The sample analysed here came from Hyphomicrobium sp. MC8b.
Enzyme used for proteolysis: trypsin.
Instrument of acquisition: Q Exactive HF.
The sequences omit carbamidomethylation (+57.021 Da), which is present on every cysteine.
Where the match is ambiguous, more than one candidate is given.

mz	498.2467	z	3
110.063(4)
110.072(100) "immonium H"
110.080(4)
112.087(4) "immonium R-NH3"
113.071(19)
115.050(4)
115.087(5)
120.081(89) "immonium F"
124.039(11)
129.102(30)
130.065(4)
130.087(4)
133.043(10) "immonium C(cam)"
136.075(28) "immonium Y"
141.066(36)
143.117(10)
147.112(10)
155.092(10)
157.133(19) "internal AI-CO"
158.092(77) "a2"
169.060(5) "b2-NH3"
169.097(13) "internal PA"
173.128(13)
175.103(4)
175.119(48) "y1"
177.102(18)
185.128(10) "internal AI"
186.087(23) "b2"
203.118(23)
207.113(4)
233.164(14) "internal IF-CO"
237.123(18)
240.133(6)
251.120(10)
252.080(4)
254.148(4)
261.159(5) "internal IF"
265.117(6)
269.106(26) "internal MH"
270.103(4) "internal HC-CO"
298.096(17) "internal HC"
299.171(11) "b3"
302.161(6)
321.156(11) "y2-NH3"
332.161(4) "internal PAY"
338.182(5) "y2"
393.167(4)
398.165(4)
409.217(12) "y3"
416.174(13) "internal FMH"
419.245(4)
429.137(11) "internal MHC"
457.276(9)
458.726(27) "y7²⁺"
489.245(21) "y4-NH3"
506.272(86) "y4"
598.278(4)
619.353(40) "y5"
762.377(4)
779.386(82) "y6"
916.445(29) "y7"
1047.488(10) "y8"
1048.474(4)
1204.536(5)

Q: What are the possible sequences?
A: NAIFMHCLPAYR - firm

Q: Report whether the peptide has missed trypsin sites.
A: The peptide contains none.

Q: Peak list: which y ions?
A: y1, y2, y3, y4, y5, y6, y7 and y8.

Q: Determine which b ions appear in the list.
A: b2 and b3.

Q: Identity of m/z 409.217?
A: The peak at m/z 409.217 is y3: the last 3 residues (AYR), charge 1+.